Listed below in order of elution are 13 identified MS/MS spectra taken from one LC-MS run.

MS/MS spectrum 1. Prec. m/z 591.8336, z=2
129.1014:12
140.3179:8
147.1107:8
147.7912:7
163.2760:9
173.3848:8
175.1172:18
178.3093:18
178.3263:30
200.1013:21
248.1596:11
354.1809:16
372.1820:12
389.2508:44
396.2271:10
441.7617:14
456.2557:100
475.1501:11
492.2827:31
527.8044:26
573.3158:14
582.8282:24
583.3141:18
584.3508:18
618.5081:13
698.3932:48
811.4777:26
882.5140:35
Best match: GAATALNKPPSR, firm, 99%
PTMs: none
Calculated monoisotopic mass: 1181.6517 Da
Mass error: +0.8 ppm
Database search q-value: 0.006
Fragment annotation: 456.2557 y4; 698.3932 y6; 882.5140 y8; 492.2827 y9^2+; 527.8044 y10^2+; 811.4777 y7; 582.8282 precursor-H2O^2+; 200.1013 b3; 583.3141 precursor-NH3^2+; 584.3508 y5; 175.1172 y1; 354.1809 b5-H2O; 441.7617 y8^2+; 372.1820 b5

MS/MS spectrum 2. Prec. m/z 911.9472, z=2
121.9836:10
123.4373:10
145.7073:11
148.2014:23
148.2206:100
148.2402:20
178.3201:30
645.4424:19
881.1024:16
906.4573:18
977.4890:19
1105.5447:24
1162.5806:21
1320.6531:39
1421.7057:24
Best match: GTTAATGTGGAATSSTGAGIGR, good, 90%
PTMs: none
Calculated monoisotopic mass: 1821.8817 Da
Mass error: -1.0 ppm
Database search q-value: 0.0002
Fragment annotation: 1320.6531 y16; 1421.7057 y17; 1105.5447 y13; 1162.5806 y14; 977.4890 y11; 906.4573 y10

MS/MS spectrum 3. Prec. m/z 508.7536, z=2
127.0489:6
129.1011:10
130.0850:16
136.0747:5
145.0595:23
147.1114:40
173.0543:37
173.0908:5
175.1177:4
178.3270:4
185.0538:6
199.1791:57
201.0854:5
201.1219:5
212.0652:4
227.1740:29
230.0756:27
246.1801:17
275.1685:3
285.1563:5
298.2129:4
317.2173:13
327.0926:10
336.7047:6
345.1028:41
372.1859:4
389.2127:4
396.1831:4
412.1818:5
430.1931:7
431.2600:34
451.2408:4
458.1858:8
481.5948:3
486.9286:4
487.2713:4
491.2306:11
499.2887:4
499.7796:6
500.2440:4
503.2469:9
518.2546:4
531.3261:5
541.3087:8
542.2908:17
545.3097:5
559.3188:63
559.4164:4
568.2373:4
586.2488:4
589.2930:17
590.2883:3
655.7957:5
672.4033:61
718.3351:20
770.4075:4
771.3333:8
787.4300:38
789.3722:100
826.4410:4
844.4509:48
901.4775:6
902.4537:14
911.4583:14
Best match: DGGDLQNAVK, firm, 99%
PTMs: none
Calculated monoisotopic mass: 1015.4934 Da
Mass error: -0.8 ppm
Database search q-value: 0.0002
Fragment annotation: 559.3188 y5; 672.4033 y6; 844.4509 y8; 345.1028 b4; 147.1114 y1; 787.4300 y7; 173.0543 b2; 431.2600 y4; 230.0756 b3; 145.0595 a2; 246.1801 y2; 542.2908 y5-NH3; 130.0850 y1-NH3; 317.2173 y3; 129.1011 y1-H2O; 327.0926 b4-H2O; 771.3333 b8; 458.1858 b5; 430.1931 a5; 336.7047 y6^2+; 901.4775 y9; 285.1563 internal NAV; 568.2373 b6-H2O; 451.2408 y9^2+; 500.2440 precursor-NH3^2+; 586.2488 b6; 770.4075 y7-NH3; 826.4410 y8-H2O; 212.0652 b3-H2O
Looks chimeric with: LLAEAENAGK, charge 2, m/z 508.27; its peaks: 227.1740 b2; 275.1685 y3; 298.2129 b3; 389.2127 y4; 518.2546 y5; 589.2930 y6; 718.3351 y7; 789.3722 y8; 902.4537 y9

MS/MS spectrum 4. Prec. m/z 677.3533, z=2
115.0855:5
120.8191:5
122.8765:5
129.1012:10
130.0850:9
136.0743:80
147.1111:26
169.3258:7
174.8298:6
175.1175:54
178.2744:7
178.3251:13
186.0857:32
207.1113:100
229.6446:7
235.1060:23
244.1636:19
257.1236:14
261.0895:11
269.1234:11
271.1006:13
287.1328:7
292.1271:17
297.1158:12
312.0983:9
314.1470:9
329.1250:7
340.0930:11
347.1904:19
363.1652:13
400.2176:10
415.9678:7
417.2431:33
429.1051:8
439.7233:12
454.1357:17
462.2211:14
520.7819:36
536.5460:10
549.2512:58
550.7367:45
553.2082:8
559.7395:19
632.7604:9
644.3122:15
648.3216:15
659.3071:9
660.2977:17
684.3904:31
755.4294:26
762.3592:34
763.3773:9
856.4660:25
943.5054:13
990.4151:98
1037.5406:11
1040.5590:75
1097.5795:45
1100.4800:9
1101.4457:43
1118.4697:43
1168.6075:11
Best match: ANAGPSTAPELTPK, firm, 99%
PTMs: none
Calculated monoisotopic mass: 1352.6936 Da
Mass error: -1.1 ppm
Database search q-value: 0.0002
Fragment annotation: 1040.5590 y10; 1097.5795 y11; 520.7819 y10^2+; 186.0857 b2; 684.3904 y6; 755.4294 y7; 147.1111 y1; 856.4660 y8; 244.1636 y2; 257.1236 b3; 943.5054 y9; 297.1158 b4-NH3; 1168.6075 y12; 129.1012 y1-H2O; 314.1470 b4; 130.0850 y1-NH3

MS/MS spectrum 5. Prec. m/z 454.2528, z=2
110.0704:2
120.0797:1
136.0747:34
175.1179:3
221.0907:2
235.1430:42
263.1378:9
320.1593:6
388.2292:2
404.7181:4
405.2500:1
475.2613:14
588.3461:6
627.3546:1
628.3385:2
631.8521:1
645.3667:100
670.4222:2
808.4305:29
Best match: VYGLSNVR, firm, 99%
PTMs: none
Calculated monoisotopic mass: 906.4923 Da
Mass error: -1.4 ppm
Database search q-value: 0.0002
Fragment annotation: 645.3667 y6; 235.1430 a2; 136.0747 Imm-Y; 808.4305 y7; 475.2613 y4; 263.1378 b2; 588.3461 y5; 320.1593 b3; 404.7181 y7^2+; 175.1179 y1; 388.2292 y3; 221.0907 internal YG; 628.3385 y6-NH3; 627.3546 y6-H2O

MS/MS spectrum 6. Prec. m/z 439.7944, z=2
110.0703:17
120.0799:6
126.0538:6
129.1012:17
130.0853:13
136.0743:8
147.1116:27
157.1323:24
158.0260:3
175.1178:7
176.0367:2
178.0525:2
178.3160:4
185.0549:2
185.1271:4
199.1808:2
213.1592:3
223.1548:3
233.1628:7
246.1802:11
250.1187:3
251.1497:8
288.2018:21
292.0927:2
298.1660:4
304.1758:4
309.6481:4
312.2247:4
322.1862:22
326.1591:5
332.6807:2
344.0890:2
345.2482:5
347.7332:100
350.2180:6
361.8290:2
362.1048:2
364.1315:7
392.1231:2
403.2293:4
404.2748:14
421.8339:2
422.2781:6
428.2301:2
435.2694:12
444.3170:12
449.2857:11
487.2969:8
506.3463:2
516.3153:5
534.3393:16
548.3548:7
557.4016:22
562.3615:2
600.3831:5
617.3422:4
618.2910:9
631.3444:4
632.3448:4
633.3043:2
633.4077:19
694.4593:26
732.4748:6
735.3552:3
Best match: ALHLVVVK, firm, 99%
PTMs: none
Calculated monoisotopic mass: 877.5749 Da
Mass error: -0.8 ppm
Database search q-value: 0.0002
Fragment annotation: 347.7332 y6^2+; 147.1116 y1; 694.4593 y6; 157.1323 a2; 322.1862 b3; 557.4016 y5; 633.4077 b6; 129.1012 y1-H2O; 110.0703 Imm-H; 534.3393 b5; 404.2748 y7^2+; 130.0853 y1-NH3; 435.2694 b4; 444.3170 y4; 449.2857 internal HLVV; 246.1802 y2; 251.1497 internal LH; 350.2180 internal HLV; 732.4748 b7; 345.2482 y3; 185.1271 b2; 312.2247 internal LVV; 304.1758 b3-H2O; 223.1548 internal LH-CO; 213.1592 internal LV; 506.3463 a5

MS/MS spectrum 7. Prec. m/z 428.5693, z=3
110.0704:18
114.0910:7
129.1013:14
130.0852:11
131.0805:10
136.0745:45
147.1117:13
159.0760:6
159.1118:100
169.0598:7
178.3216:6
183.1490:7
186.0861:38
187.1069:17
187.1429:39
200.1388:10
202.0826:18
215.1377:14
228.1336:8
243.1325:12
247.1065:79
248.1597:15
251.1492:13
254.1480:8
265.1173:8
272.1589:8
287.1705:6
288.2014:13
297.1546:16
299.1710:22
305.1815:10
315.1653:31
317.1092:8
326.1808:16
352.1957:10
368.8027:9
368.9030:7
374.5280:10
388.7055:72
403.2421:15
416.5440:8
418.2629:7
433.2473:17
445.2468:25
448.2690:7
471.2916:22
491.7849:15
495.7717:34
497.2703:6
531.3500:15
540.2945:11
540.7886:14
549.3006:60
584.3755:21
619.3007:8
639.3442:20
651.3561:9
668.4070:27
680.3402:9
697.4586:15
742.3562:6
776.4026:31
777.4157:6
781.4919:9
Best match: SVDSNLHLLGTK, firm, 99%
PTMs: none
Calculated monoisotopic mass: 1282.6881 Da
Mass error: -1.6 ppm
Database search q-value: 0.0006
Fragment annotation: 159.1118 a2; 549.3006 y10^2+; 315.1653 internal SNL; 668.4070 y6; 110.0704 Imm-H; 187.1069 b2; 297.1546 internal SNL-H2O; 491.7849 y9^2+; 531.3500 y5; 248.1597 y2; 540.7886 y10-NH3^2+; 129.1013 y1-H2O; 147.1117 y1; 130.0852 y1-NH3; 540.2945 y10-H2O^2+; 305.1815 y3; 781.4919 y7; 317.1092 internal DSN; 418.2629 y4; 448.2690 y8^2+; 287.1705 y3-H2O
Looks chimeric with: SALLGPGLK, charge 2, m/z 428.27; its peaks: 159.0760 b2; 272.1589 b3; 471.2916 y5; 584.3755 y6; 697.4586 y7

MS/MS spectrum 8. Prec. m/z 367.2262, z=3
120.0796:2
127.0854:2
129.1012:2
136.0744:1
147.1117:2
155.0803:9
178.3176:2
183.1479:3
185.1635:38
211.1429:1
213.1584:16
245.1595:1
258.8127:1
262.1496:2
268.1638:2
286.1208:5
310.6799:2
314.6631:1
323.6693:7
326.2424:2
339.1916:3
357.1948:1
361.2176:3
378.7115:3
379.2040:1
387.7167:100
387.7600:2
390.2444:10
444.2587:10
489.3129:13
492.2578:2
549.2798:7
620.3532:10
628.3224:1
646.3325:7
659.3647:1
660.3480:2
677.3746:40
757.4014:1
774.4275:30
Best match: LVIPGMVSRK, firm, 99%
PTMs: none
Calculated monoisotopic mass: 1098.6583 Da
Mass error: -1.4 ppm
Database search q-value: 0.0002
Fragment annotation: 387.7167 y7^2+; 677.3746 y6; 185.1635 a2; 774.4275 y7; 213.1584 b2; 489.3129 y4; 620.3532 y5; 390.2444 y3; 444.2587 y8^2+; 155.0803 internal PG; 286.1208 internal PGM; 339.1916 y6^2+; 378.7115 y7-H2O^2+; 361.2176 precursor-H2O^3+; 183.1479 internal IP-CO; 147.1117 y1; 660.3480 y6-NH3; 326.2424 b3; 268.1638 internal IPG; 127.0854 internal PG-CO; 129.1012 y1-H2O; 310.6799 y5^2+; 211.1429 internal IP; 379.2040 y7-NH3^2+; 757.4014 y7-NH3; 628.3224 internal PGMVSR; 659.3647 y6-H2O; 245.1595 y4^2+; 258.8127 y7^3+

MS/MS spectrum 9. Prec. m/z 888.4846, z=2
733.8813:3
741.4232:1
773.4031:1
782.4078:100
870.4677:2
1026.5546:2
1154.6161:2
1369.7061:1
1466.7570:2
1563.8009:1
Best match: LVPPSQGAGVEATSPIPR, good, 90%
PTMs: none
Calculated monoisotopic mass: 1774.9577 Da
Mass error: -1.7 ppm
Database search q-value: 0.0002
Fragment annotation: 782.4078 y16^2+; 733.8813 y15^2+; 1466.7570 y15; 1154.6161 y12; 870.4677 y8; 1026.5546 y10; 1563.8009 y16; 773.4031 y16-H2O^2+; 741.4232 y7; 1369.7061 y14

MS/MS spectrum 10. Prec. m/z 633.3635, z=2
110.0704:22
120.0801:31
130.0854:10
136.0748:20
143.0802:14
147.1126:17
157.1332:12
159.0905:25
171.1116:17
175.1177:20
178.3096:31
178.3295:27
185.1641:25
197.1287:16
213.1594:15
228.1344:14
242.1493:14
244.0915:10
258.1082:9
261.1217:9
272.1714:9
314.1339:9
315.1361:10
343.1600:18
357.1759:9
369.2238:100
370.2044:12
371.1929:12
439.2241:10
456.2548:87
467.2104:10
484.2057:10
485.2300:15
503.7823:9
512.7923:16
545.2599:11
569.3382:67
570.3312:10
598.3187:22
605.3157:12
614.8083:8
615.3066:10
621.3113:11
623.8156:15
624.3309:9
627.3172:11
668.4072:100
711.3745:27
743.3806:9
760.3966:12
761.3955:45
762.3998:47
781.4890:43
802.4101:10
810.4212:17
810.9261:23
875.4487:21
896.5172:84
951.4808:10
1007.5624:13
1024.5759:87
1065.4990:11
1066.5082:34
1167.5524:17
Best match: AAVQDIVLSPPR, firm, 99%
PTMs: none
Calculated monoisotopic mass: 1264.7139 Da
Mass error: -1.2 ppm
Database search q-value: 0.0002
Fragment annotation: 668.4072 y6; 369.2238 y3; 456.2548 y4; 1024.5759 y9; 896.5172 y8; 569.3382 y5; 781.4890 y7; 185.1641 internal IV-CO; 598.3187 b6; 175.1177 y1; 343.1600 internal VQD; 171.1116 internal AV; 512.7923 y9^2+; 485.2300 b5; 213.1594 internal IV; 242.1493 b3; 143.0802 b2; 228.1344 internal VQ; 370.2044 b4; 439.2241 y4-NH3; 244.0915 internal QD; 357.1759 internal QDI; 272.1714 y2; 503.7823 y9-H2O^2+

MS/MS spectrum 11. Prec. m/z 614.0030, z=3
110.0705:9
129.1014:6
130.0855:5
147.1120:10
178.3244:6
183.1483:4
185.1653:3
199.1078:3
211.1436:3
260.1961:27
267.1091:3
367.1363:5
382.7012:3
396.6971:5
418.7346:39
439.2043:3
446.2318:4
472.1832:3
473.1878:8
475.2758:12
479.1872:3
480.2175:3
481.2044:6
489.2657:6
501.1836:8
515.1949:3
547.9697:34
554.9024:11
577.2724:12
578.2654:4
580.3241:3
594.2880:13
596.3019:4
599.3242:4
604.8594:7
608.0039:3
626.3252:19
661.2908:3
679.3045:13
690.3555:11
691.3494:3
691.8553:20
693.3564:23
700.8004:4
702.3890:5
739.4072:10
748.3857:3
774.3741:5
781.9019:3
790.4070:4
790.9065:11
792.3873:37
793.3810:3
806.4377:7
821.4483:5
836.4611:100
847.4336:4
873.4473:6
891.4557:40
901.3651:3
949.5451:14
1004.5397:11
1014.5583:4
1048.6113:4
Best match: TPHEDVLVLPIHNDLK, firm, 99%
PTMs: none
Calculated monoisotopic mass: 1838.9890 Da
Mass error: -1.0 ppm
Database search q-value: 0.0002
Fragment annotation: 836.4611 y7; 891.4557 b8; 418.7346 y7^2+; 792.3873 b7; 547.9697 y14^3+; 260.1961 y2; 626.3252 y5; 949.5451 y8; 679.3045 b6; 475.2758 y8^2+; 577.2724 internal PIHND; 1004.5397 b9; 790.9065 b14^2+; 690.3555 internal PIHNDL; 147.1120 y1; 739.4072 y6; 110.0705 Imm-H; 129.1014 y1-H2O; 873.4473 b8-H2O; 489.2657 y4; 481.2044 internal HEDV; 821.4483 y14^2+; 396.6971 b7^2+; 367.1363 internal HND; 774.3741 b7-H2O; 130.0855 y1-NH3; 1048.6113 y9; 183.1483 internal LP-CO; 446.2318 b8^2+; 608.0039 precursor-H2O^3+; 199.1078 b2; 661.2908 b6-H2O; 580.3241 y15^3+; 211.1436 internal LP; 479.1872 internal PHED; 480.2175 internal IHND; 267.1091 internal HE; 781.9019 b14-H2O^2+

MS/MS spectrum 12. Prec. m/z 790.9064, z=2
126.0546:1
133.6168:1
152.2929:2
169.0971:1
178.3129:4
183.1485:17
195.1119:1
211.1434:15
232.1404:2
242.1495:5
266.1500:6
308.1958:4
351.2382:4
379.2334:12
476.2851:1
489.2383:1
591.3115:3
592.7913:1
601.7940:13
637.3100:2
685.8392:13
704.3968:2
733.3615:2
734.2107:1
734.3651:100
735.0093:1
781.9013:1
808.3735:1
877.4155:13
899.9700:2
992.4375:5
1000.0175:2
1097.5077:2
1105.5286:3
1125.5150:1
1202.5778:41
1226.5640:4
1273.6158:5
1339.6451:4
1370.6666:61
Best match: LPPAPLDSGPFGAEGR, firm, 99%
PTMs: none
Calculated monoisotopic mass: 1579.7995 Da
Mass error: -0.8 ppm
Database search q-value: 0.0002
Fragment annotation: 734.3651 y15^2+; 1370.6666 y14; 1202.5778 y12; 183.1485 a2; 211.1434 b2; 877.4155 y9; 601.7940 y12^2+; 685.8392 y14^2+; 379.2334 b4; 266.1500 internal PPA; 1273.6158 y13; 992.4375 y10; 351.2382 a4; 308.1958 b3; 1105.5286 y11; 591.3115 internal PPAPLD; 637.3100 y13^2+; 733.3615 y7; 232.1404 y2; 704.3968 b7; 195.1119 internal PP; 169.0971 internal PA; 592.7913 y12-H2O^2+; 489.2383 y5; 781.9013 precursor-H2O^2+; 476.2851 b5

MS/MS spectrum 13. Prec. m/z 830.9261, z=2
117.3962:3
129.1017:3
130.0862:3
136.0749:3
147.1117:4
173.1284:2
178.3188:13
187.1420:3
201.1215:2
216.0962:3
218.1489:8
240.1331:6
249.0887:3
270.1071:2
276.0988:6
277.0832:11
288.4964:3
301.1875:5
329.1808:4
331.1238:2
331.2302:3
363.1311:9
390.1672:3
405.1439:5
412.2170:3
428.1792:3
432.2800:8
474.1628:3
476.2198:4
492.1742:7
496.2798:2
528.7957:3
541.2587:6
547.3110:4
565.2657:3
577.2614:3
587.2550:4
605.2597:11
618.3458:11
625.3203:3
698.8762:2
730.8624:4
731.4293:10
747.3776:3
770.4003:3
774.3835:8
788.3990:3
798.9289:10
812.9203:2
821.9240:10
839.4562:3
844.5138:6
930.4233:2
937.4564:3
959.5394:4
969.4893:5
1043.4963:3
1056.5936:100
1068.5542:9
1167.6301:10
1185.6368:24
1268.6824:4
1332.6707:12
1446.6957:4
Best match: LSGAM[Oxidation]EPDLLADTLAK, firm, 99%
PTMs: oxidation on M5
Calculated monoisotopic mass: 1659.8389 Da
Mass error: -0.8 ppm
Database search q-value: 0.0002
Fragment annotation: 1056.5936 y10; 1185.6368 y11; 1332.6707 y12; 605.2597 b6; 618.3458 y6; 277.0832 internal M[Oxidation]E; 798.9289 precursor-CH4SO^2+; 731.4293 y7; 821.9240 precursor-H2O^2+; 1167.6301 y11-H2O; 363.1311 internal SGAM[Oxidation]; 774.3835 y15^2+; 432.2800 y4; 218.1489 y2; 844.5138 y8; 541.2587 b6-CH4SO; 276.0988 internal GAM[Oxidation]; 240.1331 b3-H2O; 301.1875 a4; 405.1439 internal GAM[Oxidation]E; 147.1117 y1; 476.2198 b5; 587.2550 b6-H2O; 329.1808 b4; 730.8624 y14^2+; 547.3110 y5; 959.5394 y9; 577.2614 a6; 412.2170 b5-CH4SO; 625.3203 internal PDLLAD; 331.2302 y3; 249.0887 internal M[Oxidation]E-CO; 1043.4963 b10; 216.0962 internal SGA; 528.7957 y10^2+; 130.0862 y1-NH3; 129.1017 y1-H2O; 201.1215 b2; 930.4233 b9; 173.1284 a2

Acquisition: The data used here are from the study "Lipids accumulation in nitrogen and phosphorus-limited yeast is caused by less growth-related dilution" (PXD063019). The study's record names Yarrowia lipolytica and Rhodotorula toruloides. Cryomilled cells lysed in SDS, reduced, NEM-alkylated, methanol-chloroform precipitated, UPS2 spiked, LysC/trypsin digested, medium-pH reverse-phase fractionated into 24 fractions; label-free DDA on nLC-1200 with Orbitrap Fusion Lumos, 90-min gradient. Recorded for this sample: strain: IFO0880; material: cells; method: label-free data-dependent acquisition, Orbitrap Fusion Lumos. The digest was prepared with trypsin. The spectra were recorded with HCD fragmentation.